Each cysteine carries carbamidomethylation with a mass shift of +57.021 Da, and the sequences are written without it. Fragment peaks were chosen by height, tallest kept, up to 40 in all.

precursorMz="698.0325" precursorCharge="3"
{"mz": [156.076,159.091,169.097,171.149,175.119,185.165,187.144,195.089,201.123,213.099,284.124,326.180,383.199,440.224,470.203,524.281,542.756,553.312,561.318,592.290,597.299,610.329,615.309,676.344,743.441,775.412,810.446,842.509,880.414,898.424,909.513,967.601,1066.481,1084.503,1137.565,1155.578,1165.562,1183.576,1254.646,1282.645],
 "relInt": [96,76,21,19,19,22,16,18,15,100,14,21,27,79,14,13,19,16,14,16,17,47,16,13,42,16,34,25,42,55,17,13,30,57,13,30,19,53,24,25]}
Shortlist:
1. ETEVRPGEWVVISGIGGLGH (confidence 0.99)
Modifications: none; Chemical formula: C93H146N26O29; Calculated mass: 2091.0749 Da; Backbone bonds with an ion: 12 of 19; Measured neutral mass: 2091.076 Da; Termini: one end was not made by the enzyme
Ion assignments:
156.076  y1
159.091  imm. W
195.089  y2-H2O
201.123  int. IS
213.099  y2
284.124  int. PGE
326.180  y3
383.199  y4
440.224  y5
470.203  int. PGEW
542.756  b9 2+
553.312  y6
592.290  b10 2+
597.299  b5-H2O
610.329  y7
615.309  b5
810.446  y9
880.414  b8-H2O
898.424  b8
909.513  y10
1084.503  b9
1155.578  a10
1165.562  b10-H2O
1183.576  b10
1254.646  a11
1282.645  b11

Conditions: Protease: trypsin. The mass spectrometer used was Q Exactive, with HCD as the fragmentation method.